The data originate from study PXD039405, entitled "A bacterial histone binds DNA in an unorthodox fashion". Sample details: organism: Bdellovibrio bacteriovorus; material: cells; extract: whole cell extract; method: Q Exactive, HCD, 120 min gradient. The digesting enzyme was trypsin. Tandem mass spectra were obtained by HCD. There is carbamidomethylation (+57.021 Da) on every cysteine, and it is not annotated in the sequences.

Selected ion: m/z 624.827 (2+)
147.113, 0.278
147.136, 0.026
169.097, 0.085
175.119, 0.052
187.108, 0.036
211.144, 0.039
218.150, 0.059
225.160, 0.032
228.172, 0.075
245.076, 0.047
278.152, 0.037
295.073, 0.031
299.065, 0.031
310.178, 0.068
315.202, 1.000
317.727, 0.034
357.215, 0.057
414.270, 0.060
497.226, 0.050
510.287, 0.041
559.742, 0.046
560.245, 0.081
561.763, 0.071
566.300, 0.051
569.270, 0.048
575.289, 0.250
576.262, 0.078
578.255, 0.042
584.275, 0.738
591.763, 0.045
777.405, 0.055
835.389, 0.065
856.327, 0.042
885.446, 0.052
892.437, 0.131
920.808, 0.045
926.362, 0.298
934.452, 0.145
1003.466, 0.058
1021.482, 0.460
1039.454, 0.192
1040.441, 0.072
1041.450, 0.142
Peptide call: VKEDESFVPAK
Probability correct: 99%
Modified residues: none
Backbone bonds with an ion: 8 of 10
From protein: Oligopeptidase B (B9G79_03490, A0A1Z3N5E9)
Peak labels: 315.202 (y3), 1021.482 (y9), 147.113 (y1), 575.289 (y10^2), 934.452 (b8), 892.437 (y8), 169.097 (PA internal), 228.172 (b2), 835.389 (b7), 414.270 (y4), 218.150 (y2), 1003.466 (y9-H2O), 357.215 (b3), 777.405 (y7), 245.076 (ED internal), 211.144 (b2-NH3)